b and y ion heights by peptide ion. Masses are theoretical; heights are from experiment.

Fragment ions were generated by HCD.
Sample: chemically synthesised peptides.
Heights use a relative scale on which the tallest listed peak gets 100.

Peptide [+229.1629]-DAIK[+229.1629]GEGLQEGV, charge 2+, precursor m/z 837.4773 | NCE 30
1242.746;3 <b8>
1145.636;6 <y9>
1129.662;4 <b7>
1072.640;4 <b6>
943.598;1 <b5>
886.576;6 <b4>
778.938;35 <b11++>
750.427;90 <b10++>
685.906;100 <b9++>
621.877;56 <b8++>
602.314;2 <y6>
565.335;41 <b7++>
536.824;59 <b6++>
529.318;20 <b3>
432.209;6 <y4>
416.234;25 <b2>
345.197;58 <b1>
304.150;3 <y3>
175.108;10 <y2>
118.086;4 <y1>

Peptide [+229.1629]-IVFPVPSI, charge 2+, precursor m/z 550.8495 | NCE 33
785.512;73 <b5>
686.444;16 <b4>
589.391;66 <b3>
442.323;24 <b2>
343.254;14 <b1>
316.187;100 <y3>
219.134;17 <y2>
132.102;2 <y1>

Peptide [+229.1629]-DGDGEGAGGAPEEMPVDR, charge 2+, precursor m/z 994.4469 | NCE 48
1471.648;5 <y15>
1016.448;10 <b10>
972.445;4 <y8>
945.411;28 <b9>
888.390;15 <b8>
831.368;7 <b7>
760.331;31 <b6>
703.310;20 <b5>
617.308;18 <y5>
574.267;11 <b4>
517.246;60 <b3>
486.267;20 <y4>
402.219;10 <b2>
345.197;37 <b1>
290.146;7 <y2>
175.119;100 <y1>

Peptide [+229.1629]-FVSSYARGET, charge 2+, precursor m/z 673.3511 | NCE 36
969.464;56 <y9>
884.472;38 <b6>
870.395;49 <y8>
813.434;59 <b5>
783.363;12 <y7>
696.331;10 <y6>
650.371;69 <b4>
613.822;71 <b9++>
563.339;28 <b3>
549.301;8 <b8++>
533.268;9 <y5>
520.790;76 <b7++>
476.307;49 <b2>
462.231;11 <y4>
377.239;100 <b1>
249.108;3 <y2>
120.066;13 <y1>

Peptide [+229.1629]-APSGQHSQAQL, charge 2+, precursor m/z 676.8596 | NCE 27
1093.559;6 <b9>
1052.512;6 <y10>
1022.522;2 <b8>
894.463;8 <b7>
807.431;13 <b6>
683.347;5 <y6>
670.372;9 <b5>
611.312;100 <b10++>
547.283;72 <b9++>
546.288;3 <y5>
511.764;36 <b8++>
459.256;3 <y4>
447.735;9 <b7++>
404.219;5 <b6++>
331.198;4 <y3>
301.207;10 <b1>
260.160;5 <y2>

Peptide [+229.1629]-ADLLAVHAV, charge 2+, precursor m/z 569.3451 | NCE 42
812.508;27 <b6>
713.440;100 <b5>
642.402;63 <b4>
529.318;43 <b3>
475.287;2 <b7++>
416.234;40 <b2>
326.182;18 <y3>
301.207;5 <b1>
189.123;3 <y2>
118.086;2 <y1>

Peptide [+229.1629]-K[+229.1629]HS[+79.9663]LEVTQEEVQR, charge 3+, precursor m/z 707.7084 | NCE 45
1230.632;6 <y10>
1117.548;8 <y9>
988.506;8 <y8>
889.437;19 <y7>
788.390;6 <y6>
660.331;10 <y5>
587.428;22 <b1>
531.289;24 <y4>
402.246;29 <y3>
362.747;21 <b2++>
303.178;11 <y2>
294.218;17 <b1++>
175.119;100 <y1>

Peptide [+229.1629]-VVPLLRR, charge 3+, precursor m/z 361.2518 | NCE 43
654.441;5 <y5>
557.388;3 <y4>
525.360;2 <b3>
444.304;4 <y3>
428.307;68 <b2>
377.258;5 <y6++>
331.220;2 <y2>
329.239;100 <b1>
327.724;28 <y5++>
279.198;2 <y4++>
222.656;2 <y3++>
175.119;88 <y1>

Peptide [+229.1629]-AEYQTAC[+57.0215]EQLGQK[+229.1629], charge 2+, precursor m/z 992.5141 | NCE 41
1310.588;8 <b9>
1182.530;13 <b8>
1162.609;4 <y8>
1091.572;13 <y7>
1053.487;14 <b7>
931.541;6 <y6>
893.457;19 <b6>
822.419;27 <b5>
802.498;8 <y5>
721.372;51 <b4>
674.440;23 <y4>
593.313;40 <b3>
561.356;46 <y3>
504.334;12 <y2>
430.250;100 <b2>
376.276;49 <y1>
301.207;54 <b1>

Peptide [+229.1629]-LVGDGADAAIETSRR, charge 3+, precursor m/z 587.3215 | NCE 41
1112.615;1 <b10>
1018.528;1 <y9>
999.531;13 <b9>
928.494;17 <b8>
903.501;5 <y8>
857.457;55 <b7>
832.464;3 <y7>
793.423;5 <b14++>
761.426;7 <y6>
742.430;15 <b6>
709.355;13 <y14++>
671.393;48 <b5>
659.821;8 <y13++>
648.342;14 <y5>
631.310;39 <y12++>
614.371;44 <b4>
573.797;49 <y11++>
545.286;2 <y10++>
519.300;14 <y4>
509.767;6 <y9++>
499.344;17 <b3>
452.254;100 <y8++>
442.323;41 <b2>
418.252;5 <y3>
416.735;15 <y7++>
381.217;21 <y6++>
343.254;62 <b1>
331.220;4 <y2>
324.675;9 <y5++>
260.154;28 <y4++>
209.630;3 <y3++>
175.119;93 <y1>
166.114;2 <y2++>

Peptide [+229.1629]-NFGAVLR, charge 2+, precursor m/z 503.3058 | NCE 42
718.409;27 <b5>
662.398;10 <y6>
619.340;96 <b4>
548.303;43 <b3>
515.330;10 <y5>
491.282;12 <b2>
458.309;4 <y4>
387.271;4 <y3>
344.213;27 <b1>
288.203;8 <y2>
175.119;100 <y1>